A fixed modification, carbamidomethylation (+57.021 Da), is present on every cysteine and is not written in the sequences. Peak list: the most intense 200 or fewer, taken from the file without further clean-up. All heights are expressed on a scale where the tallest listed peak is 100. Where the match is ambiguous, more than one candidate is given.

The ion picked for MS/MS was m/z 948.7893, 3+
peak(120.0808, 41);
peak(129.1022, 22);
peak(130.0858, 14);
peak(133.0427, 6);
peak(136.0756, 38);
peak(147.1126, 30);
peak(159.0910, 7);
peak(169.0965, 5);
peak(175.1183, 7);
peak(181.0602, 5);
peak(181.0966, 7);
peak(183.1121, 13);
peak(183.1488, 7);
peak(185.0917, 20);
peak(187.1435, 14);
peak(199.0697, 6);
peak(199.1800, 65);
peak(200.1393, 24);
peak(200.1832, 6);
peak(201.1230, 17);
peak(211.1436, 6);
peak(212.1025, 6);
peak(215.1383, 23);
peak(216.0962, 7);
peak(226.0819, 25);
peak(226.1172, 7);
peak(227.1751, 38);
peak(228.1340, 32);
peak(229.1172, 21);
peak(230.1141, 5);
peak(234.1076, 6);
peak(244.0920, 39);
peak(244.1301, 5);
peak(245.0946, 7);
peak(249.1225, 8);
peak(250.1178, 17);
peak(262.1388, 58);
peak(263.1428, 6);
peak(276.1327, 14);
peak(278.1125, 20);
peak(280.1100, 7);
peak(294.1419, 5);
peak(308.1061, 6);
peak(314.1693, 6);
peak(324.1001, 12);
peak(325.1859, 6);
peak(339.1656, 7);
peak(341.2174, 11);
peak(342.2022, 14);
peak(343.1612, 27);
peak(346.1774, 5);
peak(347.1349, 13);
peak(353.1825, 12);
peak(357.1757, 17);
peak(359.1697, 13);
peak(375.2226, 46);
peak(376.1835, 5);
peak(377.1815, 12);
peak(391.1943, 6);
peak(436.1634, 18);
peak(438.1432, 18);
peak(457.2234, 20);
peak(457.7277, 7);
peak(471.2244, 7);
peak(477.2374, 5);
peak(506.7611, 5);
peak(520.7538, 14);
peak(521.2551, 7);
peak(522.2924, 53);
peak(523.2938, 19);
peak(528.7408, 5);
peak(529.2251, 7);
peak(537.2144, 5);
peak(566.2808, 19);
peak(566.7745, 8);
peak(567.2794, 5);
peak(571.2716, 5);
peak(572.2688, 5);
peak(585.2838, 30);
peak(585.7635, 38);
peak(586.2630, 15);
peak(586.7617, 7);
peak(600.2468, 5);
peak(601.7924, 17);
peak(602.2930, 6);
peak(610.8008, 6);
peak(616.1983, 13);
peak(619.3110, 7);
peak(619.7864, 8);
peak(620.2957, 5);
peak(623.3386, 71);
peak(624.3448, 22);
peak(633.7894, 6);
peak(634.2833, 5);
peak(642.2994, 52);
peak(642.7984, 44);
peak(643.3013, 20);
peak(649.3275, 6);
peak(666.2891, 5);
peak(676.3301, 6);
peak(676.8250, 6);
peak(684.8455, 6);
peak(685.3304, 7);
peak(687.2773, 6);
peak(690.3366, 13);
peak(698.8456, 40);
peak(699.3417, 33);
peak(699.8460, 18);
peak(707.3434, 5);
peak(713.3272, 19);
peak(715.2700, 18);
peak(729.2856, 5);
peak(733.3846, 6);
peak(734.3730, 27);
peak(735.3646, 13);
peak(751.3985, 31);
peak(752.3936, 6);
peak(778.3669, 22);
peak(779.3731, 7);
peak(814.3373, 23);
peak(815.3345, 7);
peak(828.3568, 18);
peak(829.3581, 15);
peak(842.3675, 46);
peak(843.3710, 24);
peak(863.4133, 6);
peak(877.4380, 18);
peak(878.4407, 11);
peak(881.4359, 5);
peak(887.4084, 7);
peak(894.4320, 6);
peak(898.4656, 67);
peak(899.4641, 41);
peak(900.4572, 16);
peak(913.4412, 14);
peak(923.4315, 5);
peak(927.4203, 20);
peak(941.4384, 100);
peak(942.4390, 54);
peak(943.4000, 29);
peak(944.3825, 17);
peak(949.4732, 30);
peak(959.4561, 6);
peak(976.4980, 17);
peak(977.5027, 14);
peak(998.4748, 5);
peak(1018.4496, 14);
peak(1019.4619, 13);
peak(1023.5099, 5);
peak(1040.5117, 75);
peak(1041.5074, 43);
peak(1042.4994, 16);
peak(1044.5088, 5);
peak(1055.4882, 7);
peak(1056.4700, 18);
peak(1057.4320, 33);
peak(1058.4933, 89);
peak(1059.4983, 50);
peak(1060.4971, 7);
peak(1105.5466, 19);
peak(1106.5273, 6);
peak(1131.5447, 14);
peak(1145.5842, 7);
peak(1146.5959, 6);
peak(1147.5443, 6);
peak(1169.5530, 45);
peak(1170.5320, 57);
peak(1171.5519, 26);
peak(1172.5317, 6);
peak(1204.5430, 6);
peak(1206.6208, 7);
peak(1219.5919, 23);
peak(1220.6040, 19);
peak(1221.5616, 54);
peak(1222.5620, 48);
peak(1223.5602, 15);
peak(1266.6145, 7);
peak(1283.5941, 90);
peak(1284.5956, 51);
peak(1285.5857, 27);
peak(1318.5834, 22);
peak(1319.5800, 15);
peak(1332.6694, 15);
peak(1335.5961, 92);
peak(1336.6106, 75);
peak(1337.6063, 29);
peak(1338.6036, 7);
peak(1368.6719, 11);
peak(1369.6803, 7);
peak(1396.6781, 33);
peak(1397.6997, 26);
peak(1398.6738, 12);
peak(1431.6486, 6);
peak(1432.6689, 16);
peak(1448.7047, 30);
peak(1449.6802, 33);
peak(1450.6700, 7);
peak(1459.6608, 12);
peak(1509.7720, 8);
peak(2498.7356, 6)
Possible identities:
* LLDSM(ox)HEVVENLLNYCFQTFLDK, probability 98%
Modified residues: oxidation on M5
Chemical formula: C127H194N30O40S2
Calculated mass: 2843.3510 Da
Share of listed intensity explained: 70%
Cleavages seen: 19 of 22
Source protein: Glucocorticoid receptor (NR3C1, P04150)
Position in protein: 721-743
Organism: Homo sapiens
Observed mass: 2843.346 Da
Fragment matches:
* 120.08 = immonium F
* 129.10 = y1-H2O
* 130.09 = y1-NH3
* 133.04 = immonium C(cam)
* 136.08 = immonium Y
* 147.11 = y1
* 199.18 = a2
* 200.14 = internal NL-CO
* 200.18 = a2 M+1
* 201.12 = internal LD-CO
* 212.10 = internal QT-H2O
* 216.10 = internal EN-CO
* 226.08 = internal EN-H2O
* 227.18 = b2
* 228.13 = internal NL
* 229.12 = internal LD
* 230.11 = internal QT
* 244.09 = internal EN
* 244.13 = y2-H2O
* 245.09 = internal EN M+1
* 249.12 = internal TF
* 250.12 = internal NY-CO
* 262.14 = y2
* 263.14 = y2 M+1
* 276.13 = internal FQ
* 278.11 = internal NY
* 280.11 = internal CF-CO
* 308.11 = internal CF
* 324.10 = internal YC
* 339.17 = internal ENL-H2O
* 341.22 = internal NLL
* 342.20 = b3
* 343.16 = internal VEN
* 357.18 = internal ENL
* 359.17 = internal FQT-H2O
* 375.22 = y3
* 376.18 = internal FLD
* 377.18 = internal FQT
* 391.19 = internal LNY
* 436.16 = internal CFQ
* 438.14 = internal NYC
* 471.22 = b8++
* 477.24 = internal TFLD
* 520.75 = b9++
* 521.26 = b9++ M+1
* 522.29 = y4
* 523.29 = y4 M+1
* 537.21 = internal CFQT
* 585.28 = b10++
* 623.34 = y5
* 624.34 = y5 M+1
* 633.79 = b11-NH3++
* 642.30 = b11++
* 642.80 = b11++ M+1
* 643.30 = b11++ M+2
* 649.33 = b6-CH4SO
* 685.33 = a6
* 690.34 = b12-NH3++
* 698.85 = b12++
* 699.34 = b12++ M+1
* 699.85 = b12++ M+2
* 713.33 = b6
* 733.38 = y6-H2O
* 734.37 = y6-NH3
* 751.40 = y6
* 778.37 = b7-CH4SO
* 779.37 = b7-CH4SO M+1
* 842.37 = b7
* 843.37 = b7 M+1
* 877.44 = b8-CH4SO
* 878.44 = b8-CH4SO M+1
* 881.44 = y7-NH3
* 898.47 = y7
* 899.46 = y7 M+1
* 913.44 = a8
* 923.43 = b8-H2O
* 941.44 = b8
* 942.44 = b8 M+1
* 1040.51 = b9
* 1041.51 = b9 M+1
* 1058.49 = y8
* 1059.50 = y8 M+1
* 1060.50 = y8 M+2
* 1105.55 = b10-CH4SO
* 1169.55 = b10
* 1204.54 = y9-NH3
* 1219.59 = b11-CH4SO
* 1220.60 = b11-CH4SO M+1
* 1221.56 = y9
* 1222.56 = y9 M+1
* 1223.56 = y9 M+2
* 1283.59 = b11
* 1284.60 = b11 M+1
* 1318.58 = y10-NH3
* 1319.58 = y10-NH3 M+1
* 1332.67 = b12-CH4SO
* 1335.60 = y10
* 1336.61 = y10 M+1
* 1337.61 = y10 M+2
* 1338.60 = y10 M+3
* 1368.67 = a12
* 1369.68 = a12 M+1
* 1396.68 = b12
* 1431.65 = y11-NH3
* 1509.77 = b13

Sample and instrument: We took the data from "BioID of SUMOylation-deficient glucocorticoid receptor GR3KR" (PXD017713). Origin (species): Homo sapiens. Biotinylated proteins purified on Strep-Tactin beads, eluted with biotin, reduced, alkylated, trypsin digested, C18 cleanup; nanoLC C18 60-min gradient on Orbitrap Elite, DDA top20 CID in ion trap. Conditions of this sample: strain: Flp-In 293 T-REx; material: cells; genotype: BirA*-GR3KR SUMOylation-deficient glucocorticoid receptor (K277,293,703R), tetracycline-inducible; treatment: dexamethasone; time: 6 h; extract: Strep-Tactin biotin pull-down. Protein cleavage by trypsin. MS instrument: LTQ Orbitrap Elite | fragmentation: HCD.